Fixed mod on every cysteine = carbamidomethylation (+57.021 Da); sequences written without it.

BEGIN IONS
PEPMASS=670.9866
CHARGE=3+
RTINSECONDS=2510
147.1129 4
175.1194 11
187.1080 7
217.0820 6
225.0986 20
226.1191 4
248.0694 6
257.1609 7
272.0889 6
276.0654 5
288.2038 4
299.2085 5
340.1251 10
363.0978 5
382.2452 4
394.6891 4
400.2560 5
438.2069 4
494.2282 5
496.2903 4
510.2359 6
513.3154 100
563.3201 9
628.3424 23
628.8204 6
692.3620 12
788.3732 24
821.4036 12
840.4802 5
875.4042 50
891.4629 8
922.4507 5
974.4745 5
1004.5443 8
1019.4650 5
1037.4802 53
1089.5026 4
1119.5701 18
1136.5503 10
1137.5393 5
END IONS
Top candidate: KGITYEETDVSCDPQLR (secure)
Elemental formula: C84H135N23O32S | Intensity explained: 81% | Bond coverage: 13 of 16 | Source protein: Glutaredoxin (Pden_2586, A1B579) | Observed mass: 2009.938 Da
Fragment ions: 175.1194 [y1+], 288.2038 [y2+], 513.3154 [y4+], 257.1609 [y4++], 628.3424 [y5+], 788.3732 [y6+], 394.6891 [y6++], 875.4042 [y7+], 438.2069 [y7++], 974.4745 [y8+], 1089.5026 [y9+], 299.2085 [b3+], 400.2560 [b4+], 563.3201 [b5+], 692.3620 [b6+], 821.4036 [b7+], 922.4507 [b8+], 1037.4802 [b9+], 1136.5503 [b10+], 496.2903 [y4-NH3+], 382.2452 [b4-H2O+], 1019.4650 [b9-H2O+], 510.2359 [b9-H2O++], 187.1080 [int(VS)], 217.0820 [int(TD)], 226.1191 [int(PQ)], 248.0694 [int(SC)], 276.0654 [int(CD)], 363.0978 [int(SCD)]

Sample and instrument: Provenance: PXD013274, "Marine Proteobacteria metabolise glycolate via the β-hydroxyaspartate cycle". The sample analysed here came from Paracoccus denitrificans PD1222. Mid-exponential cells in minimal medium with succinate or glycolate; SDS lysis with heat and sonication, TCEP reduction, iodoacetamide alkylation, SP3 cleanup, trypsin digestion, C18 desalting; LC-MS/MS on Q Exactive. Recorded for this sample: strain: PD1222; material: cells; time: mid-exponential phase; extract: SDS lysate, tryptic peptides (SP3). The digesting enzyme was trypsin. Acquisition was done on Q Exactive.